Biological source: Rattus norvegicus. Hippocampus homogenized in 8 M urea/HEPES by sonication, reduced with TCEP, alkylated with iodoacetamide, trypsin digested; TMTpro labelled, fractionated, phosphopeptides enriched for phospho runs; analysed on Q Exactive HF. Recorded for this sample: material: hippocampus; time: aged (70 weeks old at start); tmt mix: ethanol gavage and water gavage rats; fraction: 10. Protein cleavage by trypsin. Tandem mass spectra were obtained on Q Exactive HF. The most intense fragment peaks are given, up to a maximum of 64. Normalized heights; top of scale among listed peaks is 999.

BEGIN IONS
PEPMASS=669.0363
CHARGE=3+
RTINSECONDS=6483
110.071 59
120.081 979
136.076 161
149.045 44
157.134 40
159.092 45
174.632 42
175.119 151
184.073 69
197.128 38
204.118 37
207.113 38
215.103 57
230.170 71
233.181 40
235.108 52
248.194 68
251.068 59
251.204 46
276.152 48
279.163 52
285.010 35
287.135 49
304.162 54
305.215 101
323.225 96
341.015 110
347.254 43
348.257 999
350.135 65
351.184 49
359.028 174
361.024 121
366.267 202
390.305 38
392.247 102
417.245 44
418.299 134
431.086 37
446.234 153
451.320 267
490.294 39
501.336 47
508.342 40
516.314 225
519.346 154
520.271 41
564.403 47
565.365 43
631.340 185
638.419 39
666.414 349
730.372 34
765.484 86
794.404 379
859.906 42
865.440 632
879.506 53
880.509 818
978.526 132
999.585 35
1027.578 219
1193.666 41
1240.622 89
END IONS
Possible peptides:
- [+304.2071]-ITFVDFIAYDVLER [99%]
Modified residues: a TMTpro tag on the N-terminus | Monoisotopic mass: 2004.0893 Da | Precursor error: -1.1 ppm | Bonds covered: 13 of 13 | Observed mass: 2004.087 Da | Order not fixed by the main ion series: none
Peak annotations:
* 120.081 = imm. F
* 136.076 = imm. Y
* 175.119 = y1
* 207.113 = AY-CO internal
* 215.103 = VD internal
* 235.108 = AY internal
* 287.135 = y2-NH3
* 304.162 = y2
* 305.215 = intact tag
* 350.135 = AYD internal
* 390.305 = a1
* 417.245 = y3
* 418.299 = b1
* 501.336 = b2-H2O
* 516.314 = y4
* 519.346 = b2
* 631.340 = y5
* 638.419 = a3
* 666.414 = b3
* 765.484 = b4
* 794.404 = y6
* 865.440 = y7
* 880.509 = b5
* 978.526 = y8
* 999.585 = a6
* 1027.578 = b6
* 1240.622 = y10